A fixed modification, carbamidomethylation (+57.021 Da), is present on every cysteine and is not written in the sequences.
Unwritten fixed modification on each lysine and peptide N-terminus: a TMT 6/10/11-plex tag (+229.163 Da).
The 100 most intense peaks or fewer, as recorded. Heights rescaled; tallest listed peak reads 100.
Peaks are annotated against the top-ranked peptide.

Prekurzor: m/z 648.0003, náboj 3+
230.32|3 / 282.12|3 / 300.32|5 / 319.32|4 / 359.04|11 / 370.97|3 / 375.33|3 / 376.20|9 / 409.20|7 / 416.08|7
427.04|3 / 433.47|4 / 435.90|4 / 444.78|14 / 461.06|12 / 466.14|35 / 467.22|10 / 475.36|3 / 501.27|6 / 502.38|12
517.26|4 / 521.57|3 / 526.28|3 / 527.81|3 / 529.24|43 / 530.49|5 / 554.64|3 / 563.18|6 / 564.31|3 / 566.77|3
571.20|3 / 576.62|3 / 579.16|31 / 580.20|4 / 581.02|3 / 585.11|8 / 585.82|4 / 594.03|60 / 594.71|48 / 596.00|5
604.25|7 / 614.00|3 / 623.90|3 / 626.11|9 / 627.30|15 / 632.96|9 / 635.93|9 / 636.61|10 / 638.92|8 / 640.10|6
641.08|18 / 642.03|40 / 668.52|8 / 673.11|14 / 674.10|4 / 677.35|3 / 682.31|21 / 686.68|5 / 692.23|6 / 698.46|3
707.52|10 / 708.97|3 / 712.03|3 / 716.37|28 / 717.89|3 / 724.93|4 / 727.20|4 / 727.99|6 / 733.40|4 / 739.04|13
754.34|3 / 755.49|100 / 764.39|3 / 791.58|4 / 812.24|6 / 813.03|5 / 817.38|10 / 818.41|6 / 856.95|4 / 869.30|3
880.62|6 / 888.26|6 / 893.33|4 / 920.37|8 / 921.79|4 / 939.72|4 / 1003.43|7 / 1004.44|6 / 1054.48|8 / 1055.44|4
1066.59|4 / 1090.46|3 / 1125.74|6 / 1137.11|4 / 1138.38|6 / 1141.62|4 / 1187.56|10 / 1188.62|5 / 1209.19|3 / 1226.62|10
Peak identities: 466.14 (y4) | 579.16 (y5) | 716.37 (y6) | 817.38 (y7) | 444.78 (y8++) | 1003.43 (y9) | 502.38 (y9++) | 1090.46 (y10) | 1187.56 (y11) | 594.03 (y11++) | 707.52 (y13++) | 359.04 (b1) | 416.08 (b2) | 529.24 (b3) | 626.11 (b4) | 755.49 (b5) | 1054.48 (b8) | 1226.62 (b10) | 682.31 (b11++) | 739.04 (b12++) | 501.27 (a3) | 642.03 (parent-H2O+++) | 467.22 (y4 iso1) | 580.20 (y5 iso1) | 818.41 (y7 iso1) | 1055.44 (b8 iso1) | 1188.62 (y11 iso1)
Candidate: EGLPEPSDATHLFSGR (99%)
Mods: only the fixed ones
Calculated monoisotopic mass: 1940.9795 Da
Error: -0.2 ppm
Matched intensity: 55%
Cleavages seen: 12 of 15
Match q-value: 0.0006
Stretches of unproven order: F13-R16

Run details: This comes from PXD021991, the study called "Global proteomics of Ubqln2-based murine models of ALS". Species in the dataset: Homo sapiens and Mus musculus. Recorded for this sample: material: hippocampus; tmt channels: Ubqln2 knockout and wild type littermates mixed; method: TMT10-plex SPS-MS3, Orbitrap Fusion; fraction: 1. The digestion used trypsin. Spectra were acquired by CID fragmentation. Low-resolution MS/MS; allow 0.5 m/z on fragment masses.